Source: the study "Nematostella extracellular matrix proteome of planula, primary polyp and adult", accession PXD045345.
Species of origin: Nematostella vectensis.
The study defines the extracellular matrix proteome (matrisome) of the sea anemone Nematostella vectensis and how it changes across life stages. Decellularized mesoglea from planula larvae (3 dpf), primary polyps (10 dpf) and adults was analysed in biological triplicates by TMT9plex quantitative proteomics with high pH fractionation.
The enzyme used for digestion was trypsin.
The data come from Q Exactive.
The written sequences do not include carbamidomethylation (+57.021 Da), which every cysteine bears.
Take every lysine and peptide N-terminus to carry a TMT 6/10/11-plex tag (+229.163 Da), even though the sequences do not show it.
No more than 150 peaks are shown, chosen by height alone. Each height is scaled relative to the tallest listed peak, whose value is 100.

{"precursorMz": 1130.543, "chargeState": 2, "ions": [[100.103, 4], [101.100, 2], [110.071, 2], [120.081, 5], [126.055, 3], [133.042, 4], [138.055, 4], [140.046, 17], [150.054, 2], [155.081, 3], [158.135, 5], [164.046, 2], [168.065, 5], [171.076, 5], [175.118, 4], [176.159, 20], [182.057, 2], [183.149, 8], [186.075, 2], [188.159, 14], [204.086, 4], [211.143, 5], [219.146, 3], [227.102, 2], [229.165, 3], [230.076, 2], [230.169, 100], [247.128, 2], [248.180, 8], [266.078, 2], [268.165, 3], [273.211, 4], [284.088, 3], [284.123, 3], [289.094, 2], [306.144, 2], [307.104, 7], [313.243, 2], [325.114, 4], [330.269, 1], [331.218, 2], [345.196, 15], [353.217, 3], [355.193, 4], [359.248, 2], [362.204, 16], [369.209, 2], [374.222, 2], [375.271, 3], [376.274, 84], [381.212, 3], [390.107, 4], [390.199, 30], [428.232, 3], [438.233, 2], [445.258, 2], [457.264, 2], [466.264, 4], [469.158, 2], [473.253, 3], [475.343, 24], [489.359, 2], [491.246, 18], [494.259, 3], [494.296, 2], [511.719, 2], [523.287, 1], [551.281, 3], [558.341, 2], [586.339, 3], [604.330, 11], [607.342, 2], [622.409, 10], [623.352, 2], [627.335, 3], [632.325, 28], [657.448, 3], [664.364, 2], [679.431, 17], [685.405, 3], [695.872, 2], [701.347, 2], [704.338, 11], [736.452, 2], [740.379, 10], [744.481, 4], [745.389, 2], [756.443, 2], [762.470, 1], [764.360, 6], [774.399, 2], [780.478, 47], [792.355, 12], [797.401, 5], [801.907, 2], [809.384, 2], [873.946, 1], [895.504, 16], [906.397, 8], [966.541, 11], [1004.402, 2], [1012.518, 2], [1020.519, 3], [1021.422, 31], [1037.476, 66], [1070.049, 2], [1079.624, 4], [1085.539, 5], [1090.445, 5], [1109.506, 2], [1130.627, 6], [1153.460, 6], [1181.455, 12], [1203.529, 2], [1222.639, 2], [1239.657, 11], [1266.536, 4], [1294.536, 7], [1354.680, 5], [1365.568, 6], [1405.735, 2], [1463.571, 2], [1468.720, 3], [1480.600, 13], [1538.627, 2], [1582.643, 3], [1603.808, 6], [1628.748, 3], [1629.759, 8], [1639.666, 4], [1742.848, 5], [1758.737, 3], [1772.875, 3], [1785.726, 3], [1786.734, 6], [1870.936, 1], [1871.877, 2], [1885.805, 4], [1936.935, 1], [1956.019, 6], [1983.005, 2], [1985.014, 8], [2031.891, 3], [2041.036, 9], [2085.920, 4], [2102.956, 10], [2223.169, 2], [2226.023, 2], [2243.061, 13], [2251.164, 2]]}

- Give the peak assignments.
  immonium F = 120.081; immonium C(cam) = 133.042; internal-ND = 230.076; whole tag = 230.169; internal-TGF = 306.144; y1-NH3 = 359.248; a1 = 362.204; y1 = 376.274; internal-CND = 390.107; b1 = 390.199; y2 = 475.343; a2 = 491.246; a3 = 604.330; y3 = 622.409; b3 = 632.325; y4 = 679.431; y5-H2O = 762.470; a4 = 764.360; y5 = 780.478; b4 = 792.355; y6 = 895.504; b5 = 906.397; y7 = 966.541; b6-NH3 = 1004.402; b6 = 1021.422; y8 = 1079.624; a7 = 1153.460; b7 = 1181.455; y9 = 1239.657; a8 = 1266.536; b8 = 1294.536; y10 = 1354.680; b9 = 1365.568; b10-NH3 = 1463.571; y11 = 1468.720; b10 = 1480.600; y12 = 1628.748; b13 = 1785.726; b13+i = 1786.734

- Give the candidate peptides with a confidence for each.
  CEICNDCLADTGFVK (firm)

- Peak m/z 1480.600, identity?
  The peak at m/z 1480.600 is the ion b10, which here means the first 10 residues (CEICNDCLAD), charge 1+.